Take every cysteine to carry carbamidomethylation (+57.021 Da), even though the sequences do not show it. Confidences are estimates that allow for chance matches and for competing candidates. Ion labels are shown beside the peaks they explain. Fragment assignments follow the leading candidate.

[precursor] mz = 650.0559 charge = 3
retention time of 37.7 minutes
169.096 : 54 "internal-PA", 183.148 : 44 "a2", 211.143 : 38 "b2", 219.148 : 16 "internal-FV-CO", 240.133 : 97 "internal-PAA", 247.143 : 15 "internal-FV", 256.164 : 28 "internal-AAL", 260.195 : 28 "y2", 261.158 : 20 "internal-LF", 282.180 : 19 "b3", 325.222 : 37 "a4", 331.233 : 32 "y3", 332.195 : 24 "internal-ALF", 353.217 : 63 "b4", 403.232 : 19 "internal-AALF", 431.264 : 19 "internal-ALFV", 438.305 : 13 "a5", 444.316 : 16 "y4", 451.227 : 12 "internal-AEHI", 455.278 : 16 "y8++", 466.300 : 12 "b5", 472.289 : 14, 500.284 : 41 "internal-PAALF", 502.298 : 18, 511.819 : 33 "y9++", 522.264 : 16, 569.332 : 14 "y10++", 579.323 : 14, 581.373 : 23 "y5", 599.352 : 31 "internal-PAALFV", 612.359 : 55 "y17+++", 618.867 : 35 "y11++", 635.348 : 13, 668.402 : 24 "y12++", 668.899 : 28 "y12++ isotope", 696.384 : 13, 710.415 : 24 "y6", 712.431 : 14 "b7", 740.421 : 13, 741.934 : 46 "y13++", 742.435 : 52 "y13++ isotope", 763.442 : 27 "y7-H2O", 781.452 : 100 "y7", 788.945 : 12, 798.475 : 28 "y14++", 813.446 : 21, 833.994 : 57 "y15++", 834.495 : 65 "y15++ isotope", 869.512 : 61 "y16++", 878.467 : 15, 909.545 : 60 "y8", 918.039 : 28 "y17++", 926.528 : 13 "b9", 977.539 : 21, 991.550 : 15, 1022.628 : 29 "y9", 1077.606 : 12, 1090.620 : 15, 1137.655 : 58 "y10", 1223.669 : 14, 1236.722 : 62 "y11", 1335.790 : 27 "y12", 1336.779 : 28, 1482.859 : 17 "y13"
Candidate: LPAALFVVDIKAEHIAIK [near certain, 99%]
PTMs: none
Explained intensity: 87%
Protein: Small ribosomal subunit protein uS2 (rpsB, A5FJG9)
Protein positions: 158-175
Protein's organism: Flavobacterium johnsoniae
Measured neutral mass: 1947.146 Da

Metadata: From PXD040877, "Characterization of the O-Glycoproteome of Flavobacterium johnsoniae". This sample is of Flavobacterium johnsoniae UW101 origin. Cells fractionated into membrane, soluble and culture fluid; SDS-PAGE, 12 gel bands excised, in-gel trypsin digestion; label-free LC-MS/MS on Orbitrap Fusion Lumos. Experimental condition: strain: UW101; material: soluble fraction; extract: SDS-PAGE gel bands, trypsin digest. Enzymatic digestion was performed using trypsin. Mass spectrometer: Orbitrap Fusion Lumos.